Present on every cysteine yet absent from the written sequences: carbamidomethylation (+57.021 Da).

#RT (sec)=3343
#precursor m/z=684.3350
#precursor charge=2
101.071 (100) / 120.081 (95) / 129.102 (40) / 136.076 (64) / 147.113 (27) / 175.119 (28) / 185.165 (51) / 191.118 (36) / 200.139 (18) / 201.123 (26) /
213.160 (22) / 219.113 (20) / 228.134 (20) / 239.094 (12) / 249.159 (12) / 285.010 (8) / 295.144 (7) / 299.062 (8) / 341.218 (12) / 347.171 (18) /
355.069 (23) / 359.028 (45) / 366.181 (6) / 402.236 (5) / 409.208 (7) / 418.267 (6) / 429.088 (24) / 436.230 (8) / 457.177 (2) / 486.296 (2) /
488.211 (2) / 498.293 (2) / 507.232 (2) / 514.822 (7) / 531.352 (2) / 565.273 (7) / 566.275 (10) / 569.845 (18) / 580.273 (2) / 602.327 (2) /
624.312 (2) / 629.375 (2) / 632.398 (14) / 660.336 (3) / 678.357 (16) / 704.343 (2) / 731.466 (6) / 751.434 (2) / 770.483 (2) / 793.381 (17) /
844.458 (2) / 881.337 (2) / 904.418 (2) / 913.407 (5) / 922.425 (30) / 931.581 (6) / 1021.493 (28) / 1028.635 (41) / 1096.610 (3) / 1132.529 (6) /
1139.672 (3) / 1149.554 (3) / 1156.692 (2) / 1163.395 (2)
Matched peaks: 175.119 [y1], 436.230 [y3], 565.273 [y4], 678.357 [y5], 793.381 [y6], 922.425 [y7], 1021.493 [y8], 1149.554 [y9], 219.113 [b2], 347.171 [b3], 904.418 [y7-H2O], 1132.529 [y9-NH3], 566.275 [y9-H2O^2], 191.118 [a2], 101.071 [immonium Q], 120.081 [immonium F]
Candidate peptides:
1) AFQVEDLENFR, probability 0.99
Modified residues: none; Formula: C61H90N16O20; Theoretical neutral mass: 1366.6517 Da; Precursor mass error: +2.7 ppm; Intensity explained: 42%; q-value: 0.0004; Neutral mass: 1366.655 Da; Order not shown by the fragments: A1-F2, N9-F10

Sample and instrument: The digestion used trypsin. These spectra were measured on Q Exactive HF.